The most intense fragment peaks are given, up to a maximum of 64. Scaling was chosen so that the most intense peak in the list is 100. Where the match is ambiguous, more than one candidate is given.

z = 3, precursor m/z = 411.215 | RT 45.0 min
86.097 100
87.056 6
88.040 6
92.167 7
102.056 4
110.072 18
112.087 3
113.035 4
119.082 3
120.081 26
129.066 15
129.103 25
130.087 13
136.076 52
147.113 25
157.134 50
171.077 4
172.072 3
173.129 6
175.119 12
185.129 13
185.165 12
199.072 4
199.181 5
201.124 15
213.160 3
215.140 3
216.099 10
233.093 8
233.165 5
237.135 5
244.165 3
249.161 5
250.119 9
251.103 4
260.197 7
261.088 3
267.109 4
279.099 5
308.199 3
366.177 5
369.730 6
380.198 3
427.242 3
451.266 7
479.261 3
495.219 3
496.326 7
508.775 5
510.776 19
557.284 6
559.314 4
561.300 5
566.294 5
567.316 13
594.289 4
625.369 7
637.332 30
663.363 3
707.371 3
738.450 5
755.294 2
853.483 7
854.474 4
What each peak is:
86.097	immonium L/I
136.076	immonium Y
147.113	y1
129.103	y1-18
110.072	immonium H
130.087	y1-17
185.165	int. VI-28
216.099	b2
260.197	y2
625.369	y5
496.326	y4
853.483	y7
557.284	y9-17^2
87.056	immonium N
88.040	immonium D
369.730	y6^2
508.775	y8^2
237.135	int. HV
279.099	int. YD
366.177	int. EHV
738.450	y6
102.056	immonium E
267.109	int. EH
199.072	b2-17
251.103	int. YD-28
495.219	int. DIEH
479.261	int. IEHV
213.160	int. VI
427.242	y7^2
Putative IDs:
1. TNYDIEHVIK (almost certain)
PTMs: none
Elemental formula: C55H86N14O18
Share of listed intensity explained: 54%
Bonds covered: 7 of 9
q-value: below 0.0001
From protein: Annexin A6 (Anxa6, P14824)
Location: 570-579
Taxon: Mus musculus
Observed mass: 1230.623 Da

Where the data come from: Material from Mus musculus was analysed. Experimental condition: material: brain tryptic digest; dose: 100 ng peptide injected. Digestion enzyme: trypsin. Instrument and fragmentation method: Q Exactive, HCD.